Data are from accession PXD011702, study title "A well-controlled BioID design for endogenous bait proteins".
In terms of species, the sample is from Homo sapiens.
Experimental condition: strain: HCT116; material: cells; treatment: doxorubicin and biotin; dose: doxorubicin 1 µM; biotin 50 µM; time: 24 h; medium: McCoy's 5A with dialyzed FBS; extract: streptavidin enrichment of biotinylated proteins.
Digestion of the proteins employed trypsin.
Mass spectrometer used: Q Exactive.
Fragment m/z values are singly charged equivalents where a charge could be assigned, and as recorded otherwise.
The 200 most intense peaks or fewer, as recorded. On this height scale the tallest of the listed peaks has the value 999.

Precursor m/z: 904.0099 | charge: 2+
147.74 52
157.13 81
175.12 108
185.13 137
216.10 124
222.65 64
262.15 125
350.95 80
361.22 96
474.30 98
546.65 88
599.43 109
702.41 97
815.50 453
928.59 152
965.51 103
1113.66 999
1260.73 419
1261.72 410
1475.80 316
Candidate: AIFSQFGQILDILVSR
How sure: 99%
Close rivals: none
Modifications: none
Monoisotopic mass: 1806.0040 Da
Mass error: +0.7 ppm
Explained intensity: 78%
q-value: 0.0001
From protein: U1 small nuclear ribonucleoprotein A (SNRPA, P09012)
Protein positions: 32-47
Species: Homo sapiens
Cleavage: one end was not made by the enzyme
Stretches of unproven order: A1-I2, S4-Q5, G7-Q8, D11-I12
Ion assignments:
157.13  a2
175.12  y1
185.13  b2
216.10  internal SQ
262.15  y2
361.22  y3
474.30  y4
702.41  y6
815.50  y7
928.59  y8
1113.66  y10
1260.73  y11
1475.80  y13